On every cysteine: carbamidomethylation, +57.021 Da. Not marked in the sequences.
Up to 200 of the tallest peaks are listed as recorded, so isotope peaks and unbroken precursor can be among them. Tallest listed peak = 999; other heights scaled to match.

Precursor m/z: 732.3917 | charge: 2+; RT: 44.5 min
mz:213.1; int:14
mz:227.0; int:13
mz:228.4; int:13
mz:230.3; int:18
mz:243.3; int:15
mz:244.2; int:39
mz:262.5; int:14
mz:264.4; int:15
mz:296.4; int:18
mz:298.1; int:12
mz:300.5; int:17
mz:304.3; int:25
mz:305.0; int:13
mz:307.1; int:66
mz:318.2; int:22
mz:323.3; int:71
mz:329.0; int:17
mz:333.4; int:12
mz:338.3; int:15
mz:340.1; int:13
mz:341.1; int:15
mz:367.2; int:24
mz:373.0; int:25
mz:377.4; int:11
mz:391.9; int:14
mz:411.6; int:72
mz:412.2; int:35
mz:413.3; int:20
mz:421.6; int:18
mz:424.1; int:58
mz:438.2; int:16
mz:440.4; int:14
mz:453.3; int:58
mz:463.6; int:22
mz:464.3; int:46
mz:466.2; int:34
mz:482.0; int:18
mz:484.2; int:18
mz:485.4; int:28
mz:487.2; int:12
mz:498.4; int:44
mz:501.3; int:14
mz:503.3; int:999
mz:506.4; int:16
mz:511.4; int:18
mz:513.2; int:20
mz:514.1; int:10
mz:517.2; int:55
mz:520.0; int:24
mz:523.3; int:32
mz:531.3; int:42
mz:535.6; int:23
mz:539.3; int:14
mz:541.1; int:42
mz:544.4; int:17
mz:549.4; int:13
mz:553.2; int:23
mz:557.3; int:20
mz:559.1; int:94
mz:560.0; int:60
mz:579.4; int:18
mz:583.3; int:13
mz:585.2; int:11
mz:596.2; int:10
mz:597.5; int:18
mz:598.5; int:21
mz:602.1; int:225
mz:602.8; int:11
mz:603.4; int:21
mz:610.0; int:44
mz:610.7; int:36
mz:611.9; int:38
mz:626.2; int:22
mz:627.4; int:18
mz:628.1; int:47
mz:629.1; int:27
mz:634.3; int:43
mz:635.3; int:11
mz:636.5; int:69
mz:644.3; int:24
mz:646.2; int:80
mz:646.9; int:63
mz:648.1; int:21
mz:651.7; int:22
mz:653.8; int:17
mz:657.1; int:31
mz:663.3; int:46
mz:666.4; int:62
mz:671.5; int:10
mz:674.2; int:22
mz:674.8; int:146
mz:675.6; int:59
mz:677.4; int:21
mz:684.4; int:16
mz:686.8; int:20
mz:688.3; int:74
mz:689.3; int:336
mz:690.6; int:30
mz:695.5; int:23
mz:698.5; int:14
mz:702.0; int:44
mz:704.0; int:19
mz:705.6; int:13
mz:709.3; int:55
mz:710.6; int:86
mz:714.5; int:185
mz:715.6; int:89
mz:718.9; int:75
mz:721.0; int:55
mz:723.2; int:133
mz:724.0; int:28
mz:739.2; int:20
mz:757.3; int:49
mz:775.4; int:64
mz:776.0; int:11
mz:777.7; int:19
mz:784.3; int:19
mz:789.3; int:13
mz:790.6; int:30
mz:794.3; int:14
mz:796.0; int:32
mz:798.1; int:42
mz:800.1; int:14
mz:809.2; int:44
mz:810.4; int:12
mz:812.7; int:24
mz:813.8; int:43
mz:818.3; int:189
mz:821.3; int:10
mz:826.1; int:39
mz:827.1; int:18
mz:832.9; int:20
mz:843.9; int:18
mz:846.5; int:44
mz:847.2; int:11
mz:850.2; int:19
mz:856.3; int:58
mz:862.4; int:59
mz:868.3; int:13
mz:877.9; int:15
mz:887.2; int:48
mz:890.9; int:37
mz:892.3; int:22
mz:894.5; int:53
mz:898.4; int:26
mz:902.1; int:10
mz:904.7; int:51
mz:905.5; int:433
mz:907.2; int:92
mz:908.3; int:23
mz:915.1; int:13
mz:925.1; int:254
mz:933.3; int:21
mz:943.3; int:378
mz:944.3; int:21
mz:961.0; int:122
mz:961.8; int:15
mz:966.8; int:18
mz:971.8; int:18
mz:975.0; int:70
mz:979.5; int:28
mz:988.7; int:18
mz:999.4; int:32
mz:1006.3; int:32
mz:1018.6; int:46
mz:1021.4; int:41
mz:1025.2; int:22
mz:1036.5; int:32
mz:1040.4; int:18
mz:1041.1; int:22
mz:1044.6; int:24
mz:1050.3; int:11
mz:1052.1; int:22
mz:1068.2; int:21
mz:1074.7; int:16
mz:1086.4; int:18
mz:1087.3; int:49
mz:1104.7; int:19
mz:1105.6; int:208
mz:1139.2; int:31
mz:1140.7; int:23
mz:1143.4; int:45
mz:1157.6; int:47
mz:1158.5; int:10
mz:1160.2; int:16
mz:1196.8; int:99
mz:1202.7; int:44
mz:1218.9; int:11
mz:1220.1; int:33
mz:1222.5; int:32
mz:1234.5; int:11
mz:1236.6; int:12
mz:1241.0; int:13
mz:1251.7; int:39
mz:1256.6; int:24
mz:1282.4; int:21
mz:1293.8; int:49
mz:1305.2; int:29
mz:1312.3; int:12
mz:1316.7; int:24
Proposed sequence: SAAESISESVPVGPK(+6.02) - 0.99
Mods: a heavy SILAC label on K15 | Calculated mass: 1462.7611 Da | Precursor error: +5.3 ppm | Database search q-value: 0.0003 | From protein: Ubiquitin carboxyl-terminal hydrolase 5 (Usp5, P56399) | Protein positions: 779-793 | Protein's organism: Mus musculus | Residues the ladder does not order: S1-E4, S5-I6, P11-V12, G13-K15
Annotated peaks:
- 307.1: y3
- 503.3: y5
- 531.3: a6
- 541.1: b6-H2O
- 559.1: b6
- 602.1: y6
- 646.2: b7
- 689.3: y7
- 723.2: precursor-H2O++
- 757.3: b8-H2O
- 775.4: b8
- 818.3: y8
- 862.4: b9
- 905.5: y9
- 943.3: b10-H2O
- 944.3: b10-H2O iso1
- 1105.6: y11

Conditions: The sample derives from Mus musculus. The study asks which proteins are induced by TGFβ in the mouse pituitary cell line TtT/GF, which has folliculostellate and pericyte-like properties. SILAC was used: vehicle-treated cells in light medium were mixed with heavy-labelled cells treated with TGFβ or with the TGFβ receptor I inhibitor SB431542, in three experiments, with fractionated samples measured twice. Sample conditions: strain: TtT/GF; material: cultured cells; silac mix: vehicle (light) and SB431542 TGFβ receptor I inhibitor (heavy); fraction: fraction 3. Protease for the digest: trypsin. Instrument | LTQ Orbitrap. The fragment scans are low resolution (about ±0.5 m/z).